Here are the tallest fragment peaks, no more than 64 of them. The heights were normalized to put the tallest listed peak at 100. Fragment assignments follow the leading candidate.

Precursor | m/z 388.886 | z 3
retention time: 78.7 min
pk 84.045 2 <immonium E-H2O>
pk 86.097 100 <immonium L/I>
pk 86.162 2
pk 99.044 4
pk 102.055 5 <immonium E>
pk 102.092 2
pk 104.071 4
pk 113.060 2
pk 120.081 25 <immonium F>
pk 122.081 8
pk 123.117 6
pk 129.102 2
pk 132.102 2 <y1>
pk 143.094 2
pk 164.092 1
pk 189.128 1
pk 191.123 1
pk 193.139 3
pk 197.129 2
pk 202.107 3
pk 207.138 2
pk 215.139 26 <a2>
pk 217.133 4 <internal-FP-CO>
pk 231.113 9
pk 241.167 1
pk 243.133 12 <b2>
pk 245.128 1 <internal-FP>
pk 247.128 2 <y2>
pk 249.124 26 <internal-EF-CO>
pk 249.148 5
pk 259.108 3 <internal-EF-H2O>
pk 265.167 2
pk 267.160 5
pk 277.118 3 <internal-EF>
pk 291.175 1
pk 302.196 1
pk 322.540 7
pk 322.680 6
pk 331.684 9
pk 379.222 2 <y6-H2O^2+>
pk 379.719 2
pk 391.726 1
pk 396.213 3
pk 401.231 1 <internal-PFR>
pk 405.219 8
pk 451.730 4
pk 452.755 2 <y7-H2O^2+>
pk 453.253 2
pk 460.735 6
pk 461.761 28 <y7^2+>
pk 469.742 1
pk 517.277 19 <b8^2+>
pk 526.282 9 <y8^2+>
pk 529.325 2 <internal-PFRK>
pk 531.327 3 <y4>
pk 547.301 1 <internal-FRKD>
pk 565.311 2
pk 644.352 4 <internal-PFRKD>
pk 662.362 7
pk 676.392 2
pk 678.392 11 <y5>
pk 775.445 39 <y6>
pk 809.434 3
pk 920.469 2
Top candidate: LEFPFRKDL
ID confidence: very strong
Explained intensity: 71%; Bonds covered: 7 of 8; Organism: Homo sapiens; Residues whose order the peaks leave open: R6-K7

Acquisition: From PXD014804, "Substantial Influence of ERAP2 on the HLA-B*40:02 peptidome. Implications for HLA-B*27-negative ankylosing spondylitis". Organism of origin: Homo sapiens. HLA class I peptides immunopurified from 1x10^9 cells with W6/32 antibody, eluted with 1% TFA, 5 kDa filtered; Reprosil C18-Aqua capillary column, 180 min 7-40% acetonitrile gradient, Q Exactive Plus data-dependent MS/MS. Enzyme: none (no digestion step). Precursor fragmentation: HCD.